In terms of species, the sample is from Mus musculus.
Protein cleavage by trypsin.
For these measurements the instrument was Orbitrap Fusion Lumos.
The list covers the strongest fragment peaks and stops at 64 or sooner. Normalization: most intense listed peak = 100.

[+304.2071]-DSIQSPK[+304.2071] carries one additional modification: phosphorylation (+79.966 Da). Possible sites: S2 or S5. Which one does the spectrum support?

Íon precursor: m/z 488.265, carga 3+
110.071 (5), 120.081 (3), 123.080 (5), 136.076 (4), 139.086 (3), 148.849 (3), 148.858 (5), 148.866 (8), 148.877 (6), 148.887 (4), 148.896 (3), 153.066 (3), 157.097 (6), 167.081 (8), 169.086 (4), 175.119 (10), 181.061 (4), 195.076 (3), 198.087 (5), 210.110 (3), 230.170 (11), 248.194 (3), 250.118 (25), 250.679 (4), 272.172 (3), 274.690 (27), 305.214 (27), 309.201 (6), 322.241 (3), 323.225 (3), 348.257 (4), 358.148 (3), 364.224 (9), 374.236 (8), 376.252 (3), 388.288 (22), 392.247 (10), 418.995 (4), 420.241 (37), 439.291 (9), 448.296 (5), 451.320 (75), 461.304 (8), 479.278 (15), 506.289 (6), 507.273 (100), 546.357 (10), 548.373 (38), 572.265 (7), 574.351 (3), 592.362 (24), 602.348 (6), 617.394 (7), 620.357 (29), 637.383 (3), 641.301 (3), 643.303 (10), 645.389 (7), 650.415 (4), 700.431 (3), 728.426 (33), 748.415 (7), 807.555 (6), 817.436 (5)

Putting the modification on S5 matches b2 at 507.273, b3 at 620.357 and b4 at 748.415; putting it on S2 does not. The peptide is [+304.2071]-DSIQS[+79.9663]PK[+304.2071]; the site is S5.

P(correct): 0.99
Ion assignments: y2 2+ at 274.690, intact tag at 305.214, y3-H3PO4 2+ at 309.201, a1 at 392.247, b1 at 420.241, y1 at 451.320, a2 at 479.278, b2 at 507.273, y2 at 548.373, a3 at 592.362, b3-H2O at 602.348, y3-H3PO4 at 617.394, b3 at 620.357, b4 at 748.415, b5-H3PO4 at 817.436